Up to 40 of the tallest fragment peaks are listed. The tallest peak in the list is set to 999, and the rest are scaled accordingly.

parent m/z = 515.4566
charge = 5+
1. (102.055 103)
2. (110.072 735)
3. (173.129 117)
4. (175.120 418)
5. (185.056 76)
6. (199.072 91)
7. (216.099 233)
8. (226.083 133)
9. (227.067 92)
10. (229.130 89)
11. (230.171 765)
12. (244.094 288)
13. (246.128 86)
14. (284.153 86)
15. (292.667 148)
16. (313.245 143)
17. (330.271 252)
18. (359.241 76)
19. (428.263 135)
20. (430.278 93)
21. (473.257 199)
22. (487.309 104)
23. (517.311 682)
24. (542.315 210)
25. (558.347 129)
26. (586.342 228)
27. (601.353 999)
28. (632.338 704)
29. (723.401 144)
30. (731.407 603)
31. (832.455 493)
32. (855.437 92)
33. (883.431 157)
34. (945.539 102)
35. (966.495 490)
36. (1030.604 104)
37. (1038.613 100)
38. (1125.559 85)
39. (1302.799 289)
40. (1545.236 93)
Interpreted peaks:
mz,ion
102.055,imm. E
110.072,imm. H
175.120,y1
230.171,tag ion
428.263,y4-CH4SO
473.257,b3
558.347,a4
586.342,b4
723.401,b5
855.437,a6
883.431,b6
1125.559,b8
Sequence: (+229.16)-DAGLHC(+57.02)LELGHTGEAGPHAM(+15.99)VR (confidence 90%)
Chemical formula: C105[13C]4H174N33[15N]O34S2
Monoisotopic mass: 2572.2478 Da
Precursor mass error: -0.4 ppm
Explained intensity: 31%
Backbone bonds with an ion: 6 of 21
Protein match: Phosphoribosylformylglycinamidine synthase (PFAS, O15067)
Location: 970-991
Order taken from the database: D1-G3, L7-E8, L9-V21

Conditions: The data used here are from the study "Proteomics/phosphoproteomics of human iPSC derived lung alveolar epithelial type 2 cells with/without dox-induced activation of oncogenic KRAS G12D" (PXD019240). The sample is from Homo sapiens. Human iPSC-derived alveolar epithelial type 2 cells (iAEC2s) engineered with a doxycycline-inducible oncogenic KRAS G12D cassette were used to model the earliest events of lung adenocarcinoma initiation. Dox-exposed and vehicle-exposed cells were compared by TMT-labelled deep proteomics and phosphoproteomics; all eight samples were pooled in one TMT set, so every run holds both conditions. Protein cleavage by trypsin. Spectrometer: Q Exactive HF-X. Processing: isotope clusters collapsed and converted to charge 1; other peaks left as measured.